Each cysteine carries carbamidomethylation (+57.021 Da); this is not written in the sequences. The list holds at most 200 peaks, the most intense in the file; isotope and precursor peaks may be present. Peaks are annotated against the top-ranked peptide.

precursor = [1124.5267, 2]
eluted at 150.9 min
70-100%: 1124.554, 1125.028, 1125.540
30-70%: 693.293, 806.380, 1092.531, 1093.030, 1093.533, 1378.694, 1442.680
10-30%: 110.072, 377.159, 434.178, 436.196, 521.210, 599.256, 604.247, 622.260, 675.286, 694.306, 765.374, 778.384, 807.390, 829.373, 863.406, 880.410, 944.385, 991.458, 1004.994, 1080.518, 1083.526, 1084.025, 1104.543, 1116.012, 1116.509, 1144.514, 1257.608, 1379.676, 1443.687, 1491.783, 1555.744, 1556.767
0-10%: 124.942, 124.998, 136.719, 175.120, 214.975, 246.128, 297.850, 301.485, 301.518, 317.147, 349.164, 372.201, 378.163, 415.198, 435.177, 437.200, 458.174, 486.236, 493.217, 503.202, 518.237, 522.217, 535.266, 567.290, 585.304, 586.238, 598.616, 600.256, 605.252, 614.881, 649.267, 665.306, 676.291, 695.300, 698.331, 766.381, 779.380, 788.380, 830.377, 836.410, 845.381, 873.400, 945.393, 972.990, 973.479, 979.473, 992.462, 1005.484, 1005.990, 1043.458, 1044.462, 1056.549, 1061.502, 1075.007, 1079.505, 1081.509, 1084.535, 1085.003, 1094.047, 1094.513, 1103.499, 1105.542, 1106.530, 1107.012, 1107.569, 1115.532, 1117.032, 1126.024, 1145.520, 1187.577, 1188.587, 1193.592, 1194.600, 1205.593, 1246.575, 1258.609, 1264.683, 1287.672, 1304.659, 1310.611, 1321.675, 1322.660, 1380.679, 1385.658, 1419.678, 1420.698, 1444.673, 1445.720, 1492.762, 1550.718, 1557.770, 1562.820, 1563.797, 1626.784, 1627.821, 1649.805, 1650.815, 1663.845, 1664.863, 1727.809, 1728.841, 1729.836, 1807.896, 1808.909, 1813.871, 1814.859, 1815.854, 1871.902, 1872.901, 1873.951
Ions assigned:
mz,ion
175.120,y1 +R
436.196,y4 +GGM[Oxidation]
599.256,y5 +Y
698.331,y6 +V
829.373,y7 +M
944.385,y8 +D
1043.458,y9 +V
1144.514,y10 +T
1257.608,y11 +I
1385.658,y12 +Q
1442.680,y13 +G
1555.744,y14 +I
778.384,y14++
1626.784,y15 +A
1871.902,y18 +GST
1004.994,y19++ +H
377.159,b3 +[Gln->pyro-Glu]-QQH
434.178,b4 +G
521.210,b5 +S
622.260,b6 +T
693.293,b7 +A
806.380,b8 +I
863.406,b9 +G
991.458,b10 +Q
1104.543,b11 +I
1205.593,b12 +T
1304.659,b13 +V
1419.678,b14 +D
1550.718,b15 +M
1649.805,b16 +V
372.201,y4-CH4SO
535.266,y5-CH4SO
765.374,y7-CH4SO
979.473,y9-CH4SO
1080.518,y10-CH4SO
1193.592,y11-CH4SO
1663.845,y16-CH4SO
1807.896,y18-CH4SO
972.990,y19-CH4SO++
503.202,b5-H2O
604.247,b6-H2O
675.286,b7-H2O
788.380,b8-H2O
845.381,b9-H2O
1187.577,b12-H2O
349.164,a3
493.217,a5
1092.531,parent-CH4SO++
1115.532,parent-H2O++
1116.012,parent-NH3++
317.147,int GSTA
110.072,immonium H
378.163,b3 isotope
435.177,b4 isotope
437.200,y4 isotope
522.217,b5 isotope
600.256,y5 isotope
605.252,b6-H2O isotope
676.291,b7-H2O isotope
766.381,y7-CH4SO isotope
807.390,b8 isotope
830.377,y7 isotope
945.393,y8 isotope
992.462,b10 isotope
1044.462,y9 isotope
1093.030,parent-CH4SO++ isotope
1093.533,parent-CH4SO++ 2nd isotope
1105.542,b11 isotope
1116.509,parent-NH3++ isotope
1145.520,y10 isotope
1188.587,b12-H2O isotope
1194.600,y11-CH4SO isotope
1258.609,y11 isotope
1443.687,y13 isotope
1808.909,y18-CH4SO isotope
1872.901,y18 isotope
Shortlist: {"[Gln->pyro-Glu]-QQHGSTAIGQITVDMVYGGM[Oxidation]R": "99%"}
Monoisotopic mass: 2247.0412 Da
Error: -1.1 ppm
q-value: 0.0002
From protein: Citrate synthase (CS, A0A8V1A0Y3)
Measured neutral mass: 2247.039 Da

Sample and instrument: Sample conditions: organism: Gallus gallus; fraction: high-pH fraction 7. Enzyme used for proteolysis: trypsin. Instrument: Q Exactive (fragmentation by HCD).